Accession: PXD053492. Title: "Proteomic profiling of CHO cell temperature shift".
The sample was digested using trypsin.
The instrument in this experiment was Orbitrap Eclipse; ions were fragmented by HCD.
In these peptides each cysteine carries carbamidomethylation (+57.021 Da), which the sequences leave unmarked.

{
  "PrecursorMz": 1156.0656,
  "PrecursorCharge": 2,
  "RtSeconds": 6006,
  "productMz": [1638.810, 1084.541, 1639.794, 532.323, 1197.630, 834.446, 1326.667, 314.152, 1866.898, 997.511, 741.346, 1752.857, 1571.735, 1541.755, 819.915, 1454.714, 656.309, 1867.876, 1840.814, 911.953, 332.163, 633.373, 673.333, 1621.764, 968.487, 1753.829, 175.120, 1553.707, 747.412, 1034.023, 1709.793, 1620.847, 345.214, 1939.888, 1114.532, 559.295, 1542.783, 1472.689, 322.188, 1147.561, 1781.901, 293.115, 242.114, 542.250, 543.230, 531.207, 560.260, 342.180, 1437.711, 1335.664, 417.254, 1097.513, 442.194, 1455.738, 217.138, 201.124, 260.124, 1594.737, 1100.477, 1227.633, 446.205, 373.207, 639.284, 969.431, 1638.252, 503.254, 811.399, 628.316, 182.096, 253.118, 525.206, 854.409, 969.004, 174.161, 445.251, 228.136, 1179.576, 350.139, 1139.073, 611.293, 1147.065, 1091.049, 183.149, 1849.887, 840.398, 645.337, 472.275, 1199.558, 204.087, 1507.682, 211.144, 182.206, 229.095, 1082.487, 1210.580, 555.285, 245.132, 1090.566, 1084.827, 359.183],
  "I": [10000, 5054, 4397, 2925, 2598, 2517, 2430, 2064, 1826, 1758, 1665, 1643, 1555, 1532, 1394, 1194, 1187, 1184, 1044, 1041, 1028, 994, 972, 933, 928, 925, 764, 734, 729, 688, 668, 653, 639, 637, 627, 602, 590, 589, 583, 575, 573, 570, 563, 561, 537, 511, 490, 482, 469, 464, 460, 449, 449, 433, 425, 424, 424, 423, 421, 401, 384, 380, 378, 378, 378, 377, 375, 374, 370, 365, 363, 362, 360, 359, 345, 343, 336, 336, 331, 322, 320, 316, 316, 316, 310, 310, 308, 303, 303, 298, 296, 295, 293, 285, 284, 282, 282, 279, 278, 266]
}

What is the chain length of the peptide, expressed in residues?
20 residues long.

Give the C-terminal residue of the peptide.
Arginine (R)

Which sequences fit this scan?
ISMINNPSQEISYSNTPIFR (prob. 99%)

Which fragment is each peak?
175.120 -> y1 | 322.188 -> y2 | 532.323 -> y4 | 633.373 -> y5 | 747.412 -> y6 | 834.446 -> y7 | 997.511 -> y8 | 1084.541 -> y9 | 1197.630 -> y10 | 1326.667 -> y11 | 1454.714 -> y12 | 1541.755 -> y13 | 1638.810 -> y14 | 819.915 -> y14^2 | 1752.857 -> y15 | 1866.898 -> y16 | 201.124 -> b2 | 332.163 -> b3 | 445.251 -> b4 | 559.295 -> b5 | 673.333 -> b6 | 1114.532 -> b10 | 1437.711 -> y12-NH3 | 1621.764 -> y14-NH3 | 811.399 -> y14-NH3^2 | 1849.887 -> y16-NH3 | 314.152 -> b3-H2O | 656.309 -> b6-NH3 | 840.398 -> b8-NH3 | 1210.580 -> b11-NH3 | 417.254 -> a4 | 645.337 -> a6 | 1147.065 -> p-H2O^2 | 1147.561 -> p-NH3^2 | 183.149 -> int(PI-CO) | 211.144 -> int(PI) | 217.138 -> int(MI-CO) | 228.136 -> int(IN) | 229.095 -> int(NN) | 245.132 -> int(MI) | 342.180 -> int(INN) | 442.194 -> int(PSQE) | 446.205 -> int(SMIN)

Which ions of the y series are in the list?
y1, y2, y4, y5, y6, y7, y8, y9, y10, y11, y12, y13, y14, y15 and y16.

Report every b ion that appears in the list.
b2, b3, b4, b5, b6 and b10.